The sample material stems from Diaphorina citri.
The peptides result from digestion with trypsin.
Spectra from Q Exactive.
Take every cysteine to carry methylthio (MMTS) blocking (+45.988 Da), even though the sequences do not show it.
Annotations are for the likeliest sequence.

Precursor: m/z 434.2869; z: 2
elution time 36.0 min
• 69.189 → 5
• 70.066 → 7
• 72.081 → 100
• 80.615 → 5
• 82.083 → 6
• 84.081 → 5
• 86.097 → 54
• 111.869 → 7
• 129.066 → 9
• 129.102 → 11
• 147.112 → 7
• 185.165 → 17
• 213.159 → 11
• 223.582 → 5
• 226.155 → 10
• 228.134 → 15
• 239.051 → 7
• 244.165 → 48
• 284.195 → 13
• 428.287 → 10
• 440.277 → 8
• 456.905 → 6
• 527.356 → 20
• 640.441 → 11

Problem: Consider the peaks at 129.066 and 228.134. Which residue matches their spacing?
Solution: The residue matching the gap of 99.068 is valine (V), residue mass 99.068.

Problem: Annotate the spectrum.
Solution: 70.066 = immonium P, 72.081 = immonium V, 84.081 = immonium K-NH3, 86.097 = immonium L/I, 129.066 = b2, 129.102 = y1-H2O, 147.112 = y1, 185.165 = internal-VI-CO, 213.159 = internal-VI, 226.155 = y2-H2O, 228.134 = b3, 244.165 = y2, 284.195 = internal-IVA, 428.287 = y4, 527.356 = y5, 640.441 = y6

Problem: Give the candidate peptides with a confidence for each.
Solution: AGVIVALPK
P(correct): 99%

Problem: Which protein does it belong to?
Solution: LOW QUALITY PROTEIN: apolipophorins-like (LOC103505251, A0A3Q0IJI9), residues 1883 to 1891.

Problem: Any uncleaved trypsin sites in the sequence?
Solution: None present.